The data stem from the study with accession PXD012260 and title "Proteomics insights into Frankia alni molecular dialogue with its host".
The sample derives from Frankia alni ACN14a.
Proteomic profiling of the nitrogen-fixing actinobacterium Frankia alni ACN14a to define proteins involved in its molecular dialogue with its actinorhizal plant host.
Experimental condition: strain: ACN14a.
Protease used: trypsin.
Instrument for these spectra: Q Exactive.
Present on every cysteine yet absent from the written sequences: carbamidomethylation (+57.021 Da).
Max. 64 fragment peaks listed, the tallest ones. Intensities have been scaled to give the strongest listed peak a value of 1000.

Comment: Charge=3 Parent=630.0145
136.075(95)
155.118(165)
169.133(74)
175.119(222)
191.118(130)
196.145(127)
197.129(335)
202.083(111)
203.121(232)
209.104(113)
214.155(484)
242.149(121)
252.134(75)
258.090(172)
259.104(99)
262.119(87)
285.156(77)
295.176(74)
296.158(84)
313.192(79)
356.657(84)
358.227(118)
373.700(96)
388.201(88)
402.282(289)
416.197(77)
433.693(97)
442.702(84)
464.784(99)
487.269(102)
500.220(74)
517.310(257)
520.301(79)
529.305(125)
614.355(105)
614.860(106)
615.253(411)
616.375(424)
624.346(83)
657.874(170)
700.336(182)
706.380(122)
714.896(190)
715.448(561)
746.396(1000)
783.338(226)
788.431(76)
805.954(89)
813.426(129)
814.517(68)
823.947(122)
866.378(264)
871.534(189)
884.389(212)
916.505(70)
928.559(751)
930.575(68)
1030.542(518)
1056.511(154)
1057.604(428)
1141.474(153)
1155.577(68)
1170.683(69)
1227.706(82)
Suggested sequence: QIAFNSGLEGGVVVDKVR (secure)
PTMs: none | Formula: C83H138N24O26 | Precursor error: +0.1 ppm | Bond coverage: 15 of 17 | Precursor neutral mass: 1887.022 Da | Order taken from the database: Q1-I2, K16-V17
Fragment annotation: 175.119 (y1) | 202.083 (NS internal) | 214.155 (a2) | 242.149 (b2) | 259.104 (NSG internal) | 262.119 (FN internal) | 295.176 (b3-H2O) | 296.158 (b3-NH3) | 358.227 (y6^2) | 402.282 (y3) | 464.784 (y9^2) | 517.310 (y4) | 520.301 (y10-H2O^2) | 529.305 (y10^2) | 614.355 (y12^2) | 614.860 (y12^2 iso1) | 616.375 (y5) | 624.346 (parent-NH3^3) | 657.874 (y13^2) | 700.336 (b7-H2O) | 706.380 (y14-NH3^2) | 714.896 (y14^2) | 715.448 (y6) | 788.431 (y15^2) | 813.426 (b8-H2O) | 814.517 (y7) | 823.947 (y16^2) | 871.534 (y8) | 928.559 (y9) | 1056.511 (b11-H2O) | 1057.604 (y10) | 1155.577 (b12-H2O) | 1170.683 (y11) | 1227.706 (y12)